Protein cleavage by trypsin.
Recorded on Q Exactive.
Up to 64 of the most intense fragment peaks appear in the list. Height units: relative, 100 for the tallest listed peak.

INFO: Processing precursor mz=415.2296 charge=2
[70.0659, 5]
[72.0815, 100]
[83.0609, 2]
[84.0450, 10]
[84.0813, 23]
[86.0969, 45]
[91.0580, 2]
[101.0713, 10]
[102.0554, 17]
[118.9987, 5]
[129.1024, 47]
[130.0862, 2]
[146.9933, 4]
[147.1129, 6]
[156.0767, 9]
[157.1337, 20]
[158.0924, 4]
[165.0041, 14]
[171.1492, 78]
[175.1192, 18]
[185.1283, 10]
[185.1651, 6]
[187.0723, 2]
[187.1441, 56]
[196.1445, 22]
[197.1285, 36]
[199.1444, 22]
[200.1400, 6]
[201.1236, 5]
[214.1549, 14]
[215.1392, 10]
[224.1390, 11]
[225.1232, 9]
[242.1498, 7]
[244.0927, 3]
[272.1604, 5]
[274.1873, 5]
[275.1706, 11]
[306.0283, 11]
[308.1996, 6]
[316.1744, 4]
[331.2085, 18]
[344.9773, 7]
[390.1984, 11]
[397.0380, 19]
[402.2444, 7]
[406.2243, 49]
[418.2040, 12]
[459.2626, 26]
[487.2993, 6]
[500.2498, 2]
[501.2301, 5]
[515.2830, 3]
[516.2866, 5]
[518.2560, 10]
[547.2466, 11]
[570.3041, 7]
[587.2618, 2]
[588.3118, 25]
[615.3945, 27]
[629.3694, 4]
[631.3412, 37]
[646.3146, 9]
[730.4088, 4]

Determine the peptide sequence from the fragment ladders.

Precursor neutral mass is 828.445 Da (m/z 415.2296, charge state 2+).

The y ions, taken from the C-terminus, build up from water plus a proton (19.018):
y1 175.1192: +156.1014 = R
y2 274.1873: +99.0681 = V
y3 331.2085: +57.0212 = G
y4 402.2444: +71.0359 = A
y5 459.2626: +57.0182 = G
y6 588.3118: +129.0492 = E
From the last y ion up to MH+: 241.14 = a gap that may be L/I + Q (this step gives no order)

From these steps alone: <241.14>EGAGVR.

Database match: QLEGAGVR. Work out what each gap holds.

Gap 241.14 -> QL (241.143)
The whole peptide comes to 828.445 Da, against 828.445 measured.

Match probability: 0.99
Assignments:
m/z 72.0815: immonium V
m/z 84.0450: immonium E-H2O
m/z 86.0969: immonium L/I
m/z 101.0713: a1+
m/z 102.0554: immonium E
m/z 158.0924: y1-NH3+
m/z 175.1192: y1+
m/z 214.1549: a2+
m/z 224.1390: b2-H2O+
m/z 225.1232: b2-NH3+
m/z 242.1498: b2+
m/z 274.1873: y2+
m/z 331.2085: y3+
m/z 402.2444: y4+
m/z 406.2243: precursor-H2O++
m/z 459.2626: y5+
m/z 570.3041: y6-H2O+
m/z 588.3118: y6+
Likely also present: VVIQDGAK (2+), giving y1+ 147.1129, b2+ 199.1444, y3+ 275.1706, y4+ 390.1984, y5+ 518.2560, y6+ 631.3412, y7+ 730.4088